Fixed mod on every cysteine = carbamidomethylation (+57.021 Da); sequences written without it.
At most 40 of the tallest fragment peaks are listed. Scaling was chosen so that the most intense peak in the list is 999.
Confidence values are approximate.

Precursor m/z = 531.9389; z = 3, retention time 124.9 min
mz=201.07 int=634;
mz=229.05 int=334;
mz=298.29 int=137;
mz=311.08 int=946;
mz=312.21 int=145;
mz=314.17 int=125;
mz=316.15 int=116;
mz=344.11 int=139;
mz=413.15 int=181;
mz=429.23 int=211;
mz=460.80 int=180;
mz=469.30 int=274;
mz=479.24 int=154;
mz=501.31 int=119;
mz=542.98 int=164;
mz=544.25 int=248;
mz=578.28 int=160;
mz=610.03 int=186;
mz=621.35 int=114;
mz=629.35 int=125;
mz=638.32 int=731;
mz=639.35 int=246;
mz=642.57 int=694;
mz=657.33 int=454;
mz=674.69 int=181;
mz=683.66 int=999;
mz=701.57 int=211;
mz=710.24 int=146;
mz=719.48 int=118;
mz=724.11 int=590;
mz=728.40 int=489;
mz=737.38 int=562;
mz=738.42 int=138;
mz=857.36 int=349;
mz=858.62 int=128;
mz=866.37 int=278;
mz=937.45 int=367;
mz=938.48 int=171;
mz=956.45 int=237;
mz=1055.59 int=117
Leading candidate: DLDSIIAEVKAQYE
Match probability: 0.99
Mods: none; Chemical formula: C70H112N16O26; Monoisotopic mass: 1592.7934 Da; Precursor mass error: +0.9 ppm; Intensity explained: 81%; Backbone bonds with an ion: 11 of 13; Stretches of unproven order: D1-L2, S4-I5
Fragment matches:
683.66 y(12)++
311.08 y(2)
638.32 y(5)
642.57 b(12)++
201.07 a(2)
724.11 b(13)++
737.38 y(6)
728.40 b(7)
657.33 b(6)
937.45 y(8)
857.36 b(8)
229.05 b(2)
866.37 y(7)
469.30 y(8)++
544.25 b(5)
956.45 b(9)
429.23 b(8)++
413.15 b(4)-H2O
542.98 b(10)++
578.28 b(11)++
479.24 b(9)++
344.11 b(3)
738.42 y(6) isotope
629.35 a(6)
316.15 a(3)
621.35 y(5)-NH3

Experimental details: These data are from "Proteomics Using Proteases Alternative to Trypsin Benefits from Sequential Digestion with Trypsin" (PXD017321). Material from Schizosaccharomyces pombe OY26 was analysed. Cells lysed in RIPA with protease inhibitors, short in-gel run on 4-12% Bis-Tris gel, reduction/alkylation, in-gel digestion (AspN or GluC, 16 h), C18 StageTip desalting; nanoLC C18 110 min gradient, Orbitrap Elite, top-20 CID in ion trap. The sample: strain: oy26; material: whole cell lysate; extract: in-gel digest with AspN. Peptides were produced with Asp-N as the protease. Tandem mass spectra were obtained on LTQ Orbitrap Elite by means of CID fragmentation. Fragment masses are of low resolution, good to about 0.5 m/z.